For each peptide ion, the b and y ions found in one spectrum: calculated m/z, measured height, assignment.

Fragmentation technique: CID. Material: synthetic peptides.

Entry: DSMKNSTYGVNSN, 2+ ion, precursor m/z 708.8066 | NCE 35
<pre>
(1301.579 6) y12
(1284.552 6) b12
(1214.547 1) y11
(1197.521 18) b11
(1083.506 100) y10
(1083.478 100) b10
(984.409 12) b9
(955.412 17) y9
(927.388 77) b8
(841.369 7) y8
(764.324 31) b7
(754.337 15) y7
(663.277 22) b6
(653.289 38) y6
(651.293 30) y12++
(642.780 76) b12++
(607.777 23) y11++
(599.264 13) b11++
(576.245 15) b5
(542.257 8) y10++
(542.242 8) b10++
(490.226 40) y5
(464.197 1) b8++
(462.202 6) b4
(433.204 4) y4
(334.136 35) y3
(334.107 35) b3
(332.142 2) b6++
(220.093 5) y2
(203.066 2) b2
</pre>

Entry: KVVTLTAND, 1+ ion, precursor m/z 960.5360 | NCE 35
<pre>
(832.441 4) y8
(827.499 69) b8
(733.373 10) y7
(713.456 100) b7
(642.419 41) b6
(634.304 16) y6
(541.371 48) b5
(533.257 3) y5
(428.287 8) b4
(420.173 4) y4
(327.239 4) b3
(319.125 1) y3
</pre>

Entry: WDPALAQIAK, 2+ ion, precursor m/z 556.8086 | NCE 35
<pre>
(966.504 2) b9
(926.531 2) y9
(895.467 1) b8
(811.504 97) y8
(782.383 1) b7
(714.451 6) y7
(654.325 7) b6
(643.414 6) y6
(583.287 6) b5
(530.330 10) y5
(470.203 2) b4
(463.769 2) y9++
(459.293 7) y4
(406.255 100) y8++
(399.166 1) b3
(357.729 1) y7++
(331.234 1) y3
(322.211 1) y6++
(302.114 28) b2
(218.150 1) y2
</pre>

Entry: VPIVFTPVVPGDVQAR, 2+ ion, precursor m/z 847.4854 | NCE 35
<pre>
(1519.852 1) b15
(1497.842 2) y14
(1448.815 1) b14
(1384.758 6) y13
(1320.756 1) b13
(1285.690 23) y12
(1221.688 2) b12
(1138.621 30) y11
(1106.661 1) b11
(1049.639 1) b10
(1037.574 100) y10
(952.587 19) b9
(940.521 3) y9
(853.518 3) b8
(841.453 5) y8
(797.951 4) y15++
(754.450 2) b7
(749.425 1) y14++
(742.384 40) y7
(692.883 1) y13++
(657.397 18) b6
(645.331 2) y6
(643.349 2) y12++
(588.310 1) y5
(569.814 1) y11++
(556.349 9) b5
(519.291 2) y10++
(473.283 5) y4
(421.230 1) y8++
(409.281 6) b4
(374.215 1) y3
(310.213 6) b3
(246.156 1) y2
</pre>

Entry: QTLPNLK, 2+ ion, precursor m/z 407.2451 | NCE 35
<pre>
(685.424 2) y6
(667.377 2) b6
(584.377 9) y5
(554.293 1) b5
(471.293 100) y4
(440.250 1) b4
(374.240 6) y3
(343.216 4) y6++
(343.198 4) b3
(292.692 6) y5++
(260.197 3) y2
(236.150 3) y4++
(230.114 3) b2
(147.113 3) y1
</pre>

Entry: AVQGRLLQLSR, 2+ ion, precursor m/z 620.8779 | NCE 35
<pre>
(1070.643 2) y9
(1066.637 66) b10
(979.605 47) b9
(942.584 3) y8
(885.563 1) y7
(866.521 74) b8
(738.462 50) b7
(729.462 100) y6
(625.378 8) b6
(616.378 17) y5
(585.359 14) y10++
(535.825 27) y9++
(533.822 3) b10++
(512.294 43) b5
(503.294 56) y4
(490.306 6) b9++
(471.796 17) y8++
(443.285 8) y7++
(433.764 6) b8++
(375.235 28) y3
(369.735 3) b7++
(365.235 3) y6++
(356.193 8) b4
(313.193 5) b6++
(299.171 8) b3
(262.151 18) y2
(175.119 7) y1
</pre>

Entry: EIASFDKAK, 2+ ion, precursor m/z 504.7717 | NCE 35
<pre>
(879.493 1) y8
(862.430 10) b8
(791.393 2) b7
(766.409 100) y7
(695.372 36) y6
(663.298 9) b6
(608.340 25) y5
(548.271 1) b5
(461.272 16) y4
(440.250 19) y8++
(431.719 1) b8++
(401.203 2) b4
(383.708 41) y7++
(348.190 13) y6++
(346.245 33) y3
(314.171 3) b3
(304.674 1) y5++
(243.134 15) b2
(218.150 5) y2
(147.113 2) y1
</pre>

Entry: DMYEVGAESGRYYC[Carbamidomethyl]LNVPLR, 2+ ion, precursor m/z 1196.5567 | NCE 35
<pre>
(1982.975 1) y17
(1908.789 2) b16
(1853.933 1) y16
(1794.746 1) b15
(1754.864 1) y15
(1697.843 1) y14
(1681.662 1) b14
(1521.631 1) b13
(1497.763 1) y12
(1410.731 1) y11
(1358.568 1) b12
(1353.710 1) y10
(1197.609 1) y9
(1139.043 100) y19++
(1109.501 1) b19++
(1073.523 3) y18++
(1052.959 1) b18++
(1039.404 1) b10
(1034.545 4) y8
(1004.432 1) b17++
(991.991 3) y17++
(982.382 1) b9
(954.898 1) b16++
(927.470 19) y16++
(895.350 1) b8
(877.936 2) y15++
(871.482 3) y7
(849.425 1) y14++
(841.335 1) b14++
(813.906 2) y13++
(766.308 1) b7
(761.319 1) b13++
(749.385 13) y12++
(711.451 2) y6
(705.869 1) y11++
(695.271 1) b6
(677.358 1) y10++
(638.249 1) b5
(598.367 2) y5
(598.256 2) b11++
(539.181 1) b4
(484.324 1) y4
(410.138 1) b3
(385.256 3) y3
</pre>